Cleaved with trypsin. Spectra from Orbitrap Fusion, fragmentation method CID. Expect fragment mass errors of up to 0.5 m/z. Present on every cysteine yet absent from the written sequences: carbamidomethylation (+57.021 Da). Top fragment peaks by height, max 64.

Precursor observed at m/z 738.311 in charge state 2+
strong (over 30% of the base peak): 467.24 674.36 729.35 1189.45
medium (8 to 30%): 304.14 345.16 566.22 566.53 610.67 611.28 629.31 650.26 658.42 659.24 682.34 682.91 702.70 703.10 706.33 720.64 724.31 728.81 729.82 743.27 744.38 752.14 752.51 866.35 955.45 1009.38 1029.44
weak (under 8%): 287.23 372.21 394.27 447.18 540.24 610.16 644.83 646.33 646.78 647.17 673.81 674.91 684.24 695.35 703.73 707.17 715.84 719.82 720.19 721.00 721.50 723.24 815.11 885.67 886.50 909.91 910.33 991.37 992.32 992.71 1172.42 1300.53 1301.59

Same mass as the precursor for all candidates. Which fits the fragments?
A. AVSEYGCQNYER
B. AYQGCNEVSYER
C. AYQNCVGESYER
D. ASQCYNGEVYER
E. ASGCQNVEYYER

D; ASQCYNGEVYER. Matched b and y ions: 7 for A, 6 for B, 7 for C, 18 for D and 7 for E.

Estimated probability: 99%
Peak labels: 304.14 = y2; 447.18 = b4; 467.24 = y3; 566.22 = y4; 610.16 = b5; 650.26 = y10-18^2; 659.24 = y10^2; 695.35 = y5; 703.10 = y11^2; 706.33 = b6-18; 724.31 = b6; 729.35 = precursor-18^2; 752.51 = y6; 866.35 = y7; 910.33 = b8; 991.37 = b9-18; 992.32 = b9-17; 1009.38 = b9; 1029.44 = y8; 1189.45 = y9; 1300.53 = y10-17; 1301.59 = b11